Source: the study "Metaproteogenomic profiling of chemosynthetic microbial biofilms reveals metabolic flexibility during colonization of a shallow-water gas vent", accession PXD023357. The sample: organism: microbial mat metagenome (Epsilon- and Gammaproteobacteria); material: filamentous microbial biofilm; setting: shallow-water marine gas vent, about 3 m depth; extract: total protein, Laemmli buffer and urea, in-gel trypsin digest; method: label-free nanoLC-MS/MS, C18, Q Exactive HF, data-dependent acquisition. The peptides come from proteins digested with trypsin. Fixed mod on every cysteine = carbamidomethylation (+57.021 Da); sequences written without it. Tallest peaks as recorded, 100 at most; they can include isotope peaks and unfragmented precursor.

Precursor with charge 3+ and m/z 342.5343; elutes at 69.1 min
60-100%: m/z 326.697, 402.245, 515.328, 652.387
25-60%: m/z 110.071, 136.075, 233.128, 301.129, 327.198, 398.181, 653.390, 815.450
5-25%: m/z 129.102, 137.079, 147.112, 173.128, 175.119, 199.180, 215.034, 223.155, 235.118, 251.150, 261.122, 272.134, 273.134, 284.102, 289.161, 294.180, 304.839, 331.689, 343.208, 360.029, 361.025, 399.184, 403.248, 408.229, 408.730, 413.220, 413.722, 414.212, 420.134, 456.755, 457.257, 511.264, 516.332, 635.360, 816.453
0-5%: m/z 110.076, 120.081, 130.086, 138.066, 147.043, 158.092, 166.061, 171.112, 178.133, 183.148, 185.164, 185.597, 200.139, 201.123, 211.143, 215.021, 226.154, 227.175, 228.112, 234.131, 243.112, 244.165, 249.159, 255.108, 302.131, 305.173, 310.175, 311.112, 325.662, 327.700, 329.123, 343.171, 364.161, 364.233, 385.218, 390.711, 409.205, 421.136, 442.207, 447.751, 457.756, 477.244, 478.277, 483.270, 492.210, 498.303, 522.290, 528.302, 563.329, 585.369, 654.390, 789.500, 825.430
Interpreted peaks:
175.119 → y1
289.161 → y2
402.245 → y3
515.328 → y4
652.387 → y5
326.697 → y5 2+
815.450 → y6
408.229 → y6 2+
456.755 → y7 2+
304.839 → y7 3+
211.143 → b2
511.264 → b4
158.092 → y1-NH3
272.134 → y2-NH3
385.218 → y3-NH3
498.303 → y4-NH3
635.360 → y5-NH3
183.148 → a2
483.270 → a4
199.180 → int. II-CO
223.155 → int. HI-CO
227.175 → int. II
233.128 → int. PY-CO
251.150 → int. HI
261.122 → int. PY
273.134 → int. YH-CO
301.129 → int. YH
364.233 → int. HII
398.181 → int. PYH
414.212 → int. YHI
478.277 → int. HIIN
110.071 → imm H
136.075 → imm Y
137.079 → imm Y iso1
234.131 → int. PY-CO iso1
302.131 → int. YH iso1
305.173 → y7 3+ iso1
327.198 → y5 2+ iso1
327.700 → y5 2+ iso2
399.184 → int. PYH iso1
403.248 → y3 iso1
408.730 → y6 2+ iso1
457.257 → y7 2+ iso1
457.756 → y7 2+ iso2
516.332 → y4 iso1
653.390 → y5 iso1
654.390 → y5 iso2
816.453 → y6 iso1
Peptide candidates: {"LPYHIINR": "firm"}
Modified residues: none
Formula: C48H76N14O11
Theoretical neutral mass: 1024.5818 Da
Precursor mass error: -0.7 ppm
Explained intensity: 81%
Bond coverage: 7 of 7
Precursor neutral mass: 1024.581 Da
Stretches of unproven order: none